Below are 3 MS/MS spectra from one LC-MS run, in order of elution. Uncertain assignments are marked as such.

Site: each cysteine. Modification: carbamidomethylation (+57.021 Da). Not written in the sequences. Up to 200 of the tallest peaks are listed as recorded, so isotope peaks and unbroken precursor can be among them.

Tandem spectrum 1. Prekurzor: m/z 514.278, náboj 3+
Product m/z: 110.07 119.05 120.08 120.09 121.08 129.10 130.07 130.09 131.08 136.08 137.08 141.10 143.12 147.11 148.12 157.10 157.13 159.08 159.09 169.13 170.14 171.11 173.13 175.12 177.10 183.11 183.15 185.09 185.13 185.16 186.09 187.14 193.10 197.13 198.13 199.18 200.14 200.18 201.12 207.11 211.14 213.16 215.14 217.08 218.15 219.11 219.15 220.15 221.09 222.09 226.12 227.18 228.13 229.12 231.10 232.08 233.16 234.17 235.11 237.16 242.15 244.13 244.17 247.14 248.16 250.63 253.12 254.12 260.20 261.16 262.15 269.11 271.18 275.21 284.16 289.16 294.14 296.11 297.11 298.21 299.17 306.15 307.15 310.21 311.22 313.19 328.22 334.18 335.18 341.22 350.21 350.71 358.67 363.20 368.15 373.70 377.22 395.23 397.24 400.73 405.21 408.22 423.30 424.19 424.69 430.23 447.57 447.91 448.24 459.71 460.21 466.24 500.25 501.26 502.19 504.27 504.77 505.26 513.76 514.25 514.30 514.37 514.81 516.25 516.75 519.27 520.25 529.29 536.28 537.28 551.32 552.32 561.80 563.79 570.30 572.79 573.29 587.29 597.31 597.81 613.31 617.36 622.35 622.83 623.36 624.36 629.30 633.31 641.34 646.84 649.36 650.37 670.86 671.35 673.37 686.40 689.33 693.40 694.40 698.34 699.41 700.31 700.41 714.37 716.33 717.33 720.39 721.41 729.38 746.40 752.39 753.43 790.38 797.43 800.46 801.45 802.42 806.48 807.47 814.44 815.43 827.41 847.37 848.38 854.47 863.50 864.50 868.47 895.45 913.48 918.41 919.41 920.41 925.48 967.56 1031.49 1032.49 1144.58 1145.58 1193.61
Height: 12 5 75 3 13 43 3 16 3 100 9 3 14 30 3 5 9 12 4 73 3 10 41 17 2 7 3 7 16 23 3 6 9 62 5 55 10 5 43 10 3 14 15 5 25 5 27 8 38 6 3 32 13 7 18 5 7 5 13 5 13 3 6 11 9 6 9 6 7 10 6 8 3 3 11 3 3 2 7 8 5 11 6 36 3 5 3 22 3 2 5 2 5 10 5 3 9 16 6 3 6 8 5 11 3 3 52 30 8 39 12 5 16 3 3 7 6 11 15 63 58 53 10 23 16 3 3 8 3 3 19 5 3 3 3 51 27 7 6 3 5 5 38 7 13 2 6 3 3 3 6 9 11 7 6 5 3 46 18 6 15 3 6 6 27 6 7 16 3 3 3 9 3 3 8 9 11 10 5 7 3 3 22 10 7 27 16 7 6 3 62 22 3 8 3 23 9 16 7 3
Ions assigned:
y1 +K	147.11
y2 +K	275.21
y5 +NID	617.36
y7 +DY	895.45
y9^2 +NL	561.80
y10 +A	1193.61
y10^2	597.31
y11^2 +V	646.84
y12^2 +F	720.39
b2 +VF	247.14
y1-18	129.10
y1-17	130.09
a2	219.15
F immonium	120.08
Y immonium	136.08
F immonium M+1	121.08
Y immonium M+1	137.08
y1 M+1	148.12
a2 M+1	220.15
y10^2 M+1	597.81
Likeliest peptide: VFVANLDYNIDKK with an M+2 precursor
How sure: 25%
Could also be: anything else (confidence 75%)

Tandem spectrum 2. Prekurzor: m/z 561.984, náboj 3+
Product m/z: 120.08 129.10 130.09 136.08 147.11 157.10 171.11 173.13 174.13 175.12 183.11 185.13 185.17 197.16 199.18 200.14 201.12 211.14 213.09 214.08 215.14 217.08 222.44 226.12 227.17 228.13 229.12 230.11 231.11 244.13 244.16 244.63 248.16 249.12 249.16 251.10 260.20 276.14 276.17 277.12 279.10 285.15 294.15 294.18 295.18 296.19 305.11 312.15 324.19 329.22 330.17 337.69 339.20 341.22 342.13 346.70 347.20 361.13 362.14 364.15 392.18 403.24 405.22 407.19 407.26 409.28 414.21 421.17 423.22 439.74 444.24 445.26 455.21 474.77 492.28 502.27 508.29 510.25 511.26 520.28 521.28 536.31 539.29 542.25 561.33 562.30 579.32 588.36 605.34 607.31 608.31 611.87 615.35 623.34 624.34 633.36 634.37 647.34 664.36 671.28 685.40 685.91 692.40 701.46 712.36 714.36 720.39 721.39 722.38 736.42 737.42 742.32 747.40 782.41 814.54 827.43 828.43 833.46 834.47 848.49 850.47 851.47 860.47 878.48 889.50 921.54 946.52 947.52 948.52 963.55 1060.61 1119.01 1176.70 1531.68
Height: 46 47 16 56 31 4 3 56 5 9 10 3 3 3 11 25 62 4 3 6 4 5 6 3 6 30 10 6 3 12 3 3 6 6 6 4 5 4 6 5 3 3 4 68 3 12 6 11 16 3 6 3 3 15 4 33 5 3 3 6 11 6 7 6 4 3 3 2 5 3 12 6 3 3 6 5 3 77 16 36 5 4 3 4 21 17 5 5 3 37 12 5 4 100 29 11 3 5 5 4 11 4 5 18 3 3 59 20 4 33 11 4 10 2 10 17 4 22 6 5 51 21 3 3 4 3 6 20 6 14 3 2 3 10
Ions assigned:
y1 +K	147.11
y2 +F	294.18
y3 +E	423.22
y4 +S	510.25
y5 +L	623.34
y6 +I	736.42
y7 +N	850.47
y8 +L	963.55
b2 +TV	201.12
b3 +K	329.22
b4 +D	444.24
b5 +Y	607.31
b6 +I	720.39
b8 +LN	947.52
b9 +I	1060.61
y1-18	129.10
y1-17	130.09
y2-18	276.17
y3-18	405.22
y8-17	946.52
b2-18	183.11
a2	173.13
a6	692.40
IL-28 internal	199.18
LN-28 internal	200.14
SE internal	217.08
IL internal	227.17
LN internal	228.13
KD internal	244.13
EF-28 internal	249.12
DY-28 internal	251.10
EF internal	277.12
DY internal	279.10
LSE-18 internal	312.15
LSE internal	330.17
ILN internal	341.22
SEF internal	364.15
DYI internal	392.18
KDY internal	407.19
KDYI internal	520.28
F immonium	120.08
Y immonium	136.08
a2 M+1	174.13
y2 M+1	295.18
y4 M+1	511.26
KDYI internal M+1	521.28
b5 M+1	608.31
y5 M+1	624.34
b6 M+1	721.39
y6 M+1	737.42
y7 M+1	851.47
b8 M+1	948.52
Likeliest peptide: TVKDYILNILSEFK with an M+1 precursor
How sure: 99%
Calculated monoisotopic mass: 1681.9291 Da; Protein: Small ribosomal subunit protein mS39 (PSYICH_LOCUS8783, A0A9P0GCA4); Position in protein: 317-330

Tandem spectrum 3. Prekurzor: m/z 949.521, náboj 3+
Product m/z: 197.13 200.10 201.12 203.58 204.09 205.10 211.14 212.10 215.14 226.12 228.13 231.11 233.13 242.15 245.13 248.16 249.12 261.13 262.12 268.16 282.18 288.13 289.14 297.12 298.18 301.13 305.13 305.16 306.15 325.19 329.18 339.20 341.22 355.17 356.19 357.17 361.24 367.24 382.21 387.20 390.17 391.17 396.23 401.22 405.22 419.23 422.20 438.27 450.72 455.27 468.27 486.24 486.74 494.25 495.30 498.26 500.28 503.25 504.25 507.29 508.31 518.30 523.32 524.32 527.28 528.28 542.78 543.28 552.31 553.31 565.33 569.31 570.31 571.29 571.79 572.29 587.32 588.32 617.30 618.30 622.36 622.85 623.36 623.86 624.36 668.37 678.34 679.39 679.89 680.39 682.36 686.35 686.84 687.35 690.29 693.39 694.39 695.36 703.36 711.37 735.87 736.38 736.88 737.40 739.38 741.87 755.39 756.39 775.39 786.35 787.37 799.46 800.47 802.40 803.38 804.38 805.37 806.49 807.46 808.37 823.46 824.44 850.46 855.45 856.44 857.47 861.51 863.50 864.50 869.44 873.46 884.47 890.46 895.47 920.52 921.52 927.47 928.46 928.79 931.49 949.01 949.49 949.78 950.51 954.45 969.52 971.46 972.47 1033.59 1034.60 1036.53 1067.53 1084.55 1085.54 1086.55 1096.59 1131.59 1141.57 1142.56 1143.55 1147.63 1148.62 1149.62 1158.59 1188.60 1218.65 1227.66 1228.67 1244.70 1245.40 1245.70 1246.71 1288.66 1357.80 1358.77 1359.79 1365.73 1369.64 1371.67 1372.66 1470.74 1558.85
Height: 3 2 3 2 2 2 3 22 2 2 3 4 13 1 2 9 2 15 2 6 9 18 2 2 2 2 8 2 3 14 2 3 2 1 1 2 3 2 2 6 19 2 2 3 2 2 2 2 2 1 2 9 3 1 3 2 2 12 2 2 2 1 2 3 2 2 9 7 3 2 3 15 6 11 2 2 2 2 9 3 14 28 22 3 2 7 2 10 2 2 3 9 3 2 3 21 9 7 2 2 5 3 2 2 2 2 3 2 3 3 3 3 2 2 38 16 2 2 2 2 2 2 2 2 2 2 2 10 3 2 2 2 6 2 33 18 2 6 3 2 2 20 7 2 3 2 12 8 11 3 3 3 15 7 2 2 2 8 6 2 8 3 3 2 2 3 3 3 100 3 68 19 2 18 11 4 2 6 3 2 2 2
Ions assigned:
y2 +TK	248.16
y3 +I	361.24
y4 +F	508.31
y5 +G	565.33
y6 +G	622.36
y7 +A	693.39
y8 +I	806.49
y9 +G	863.50
y10 +G	920.52
y11 +L	1033.59
y12 +N	1147.63
y13 +P	1244.70
y13^2	622.85
y14 +L	1357.80
y14^2	679.39
y24^2	1228.67
b2 +M(ox)I	261.13
b3 +E	390.17
b4 +I	503.25
b5 +N	617.30
b6 +W	803.38
b8 +PA	971.46
b9 +I	1084.55
b10 +G	1141.57
b11 +F	1288.66
y13-17	1227.66
b2-64	197.13
b6-64	739.38
b6-17	786.35
b8-17	954.45
b9-17	1067.53
b12-18	1371.67
b13-18	1470.74
a2	233.13
TV internal	201.12
GF internal	205.10
LP internal	211.14
PN internal	212.10
IT internal	215.14
IN internal	228.13
FT-18 internal	231.11
AIG internal	242.15
FT internal	249.12
GGF internal	262.12
PAI internal	282.18
GFT-18 internal	288.13
NW internal	301.13
GFT internal	306.15
LPN internal	325.19
PAIG internal	339.20
LGGI internal	341.22
EIN internal	357.17
IGFT internal	419.23
LPNL internal	438.27
PNLGGI internal	552.31
GFT-18 internal M+1	289.14
b3 M+1	391.17
b4 M+1	504.25
b5 M+1	618.30
y13^2 M+1	623.36
y13^2 M+2	623.86
y13^2 M+3	624.36
y14^2 M+1	679.89
y14^2 M+2	680.39
b6 M+1	804.38
y10 M+1	921.52
b8 M+1	972.47
y11 M+1	1034.60
y13 M+1	1245.70
y13 M+2	1246.71
b12-18 M+1	1372.66
Likeliest peptide: M(ox)IEINWPAIGFTVLPNLGGIAGGFITK with an M+1 precursor
How sure: 99%
Calculated monoisotopic mass: 2844.5248 Da; Protein: Translocator protein (PSYICH_LOCUS15644, A0A9P0GL14); Position in protein: 1-27

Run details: The sample was sourced from Psylliodes chrysocephalus. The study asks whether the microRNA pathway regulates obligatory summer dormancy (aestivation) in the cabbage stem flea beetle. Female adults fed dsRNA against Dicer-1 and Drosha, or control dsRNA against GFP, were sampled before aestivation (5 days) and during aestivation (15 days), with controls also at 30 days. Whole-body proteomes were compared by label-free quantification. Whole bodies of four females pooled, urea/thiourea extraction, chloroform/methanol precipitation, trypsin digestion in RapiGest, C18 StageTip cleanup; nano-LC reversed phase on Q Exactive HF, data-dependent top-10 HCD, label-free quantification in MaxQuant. Sample details: material: whole body, adult females (pool of 4). Proteolysis was carried out with trypsin. Fragmented using HCD.